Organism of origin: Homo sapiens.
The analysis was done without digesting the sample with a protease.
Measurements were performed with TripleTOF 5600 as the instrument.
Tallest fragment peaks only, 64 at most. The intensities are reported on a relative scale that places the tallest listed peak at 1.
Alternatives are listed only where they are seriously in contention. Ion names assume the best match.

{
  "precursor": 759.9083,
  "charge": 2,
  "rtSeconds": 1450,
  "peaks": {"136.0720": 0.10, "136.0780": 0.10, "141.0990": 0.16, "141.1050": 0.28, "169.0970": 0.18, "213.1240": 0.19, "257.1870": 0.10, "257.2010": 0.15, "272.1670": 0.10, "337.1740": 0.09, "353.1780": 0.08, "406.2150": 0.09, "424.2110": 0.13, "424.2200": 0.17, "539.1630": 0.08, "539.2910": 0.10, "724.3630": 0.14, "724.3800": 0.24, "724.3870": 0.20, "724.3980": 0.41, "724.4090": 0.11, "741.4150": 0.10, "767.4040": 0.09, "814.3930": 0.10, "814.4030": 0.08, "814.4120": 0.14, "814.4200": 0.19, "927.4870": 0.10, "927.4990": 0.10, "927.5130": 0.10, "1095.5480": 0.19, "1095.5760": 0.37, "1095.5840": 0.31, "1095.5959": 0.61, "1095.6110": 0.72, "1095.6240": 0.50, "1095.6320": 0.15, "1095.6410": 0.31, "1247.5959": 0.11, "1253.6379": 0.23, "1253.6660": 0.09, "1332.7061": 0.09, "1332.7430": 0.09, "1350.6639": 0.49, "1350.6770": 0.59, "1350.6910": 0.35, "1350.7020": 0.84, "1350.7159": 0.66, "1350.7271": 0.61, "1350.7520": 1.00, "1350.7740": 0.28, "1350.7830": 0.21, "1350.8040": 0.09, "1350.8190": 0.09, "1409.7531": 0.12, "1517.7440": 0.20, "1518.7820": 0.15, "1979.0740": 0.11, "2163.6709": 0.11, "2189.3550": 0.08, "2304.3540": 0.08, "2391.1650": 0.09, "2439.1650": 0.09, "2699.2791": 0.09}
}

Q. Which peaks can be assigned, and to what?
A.
y13: 1350.7159
y10: 1095.5959
a2: 141.1050
y14(2+): 724.3870
y7: 814.4200
b2: 169.0970
b5: 424.2200
y8: 927.4990
y2: 272.1670
y5-H2O: 539.2910
y13-H2O: 1332.7061
y12: 1253.6660

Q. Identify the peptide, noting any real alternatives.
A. APPGTPAIAWGEVPR
Certainty: confident
Other candidates: none

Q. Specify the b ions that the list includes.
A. b2 and b5.

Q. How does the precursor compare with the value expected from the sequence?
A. Theory gives m/z 759.9068; the error is then +2.0 ppm.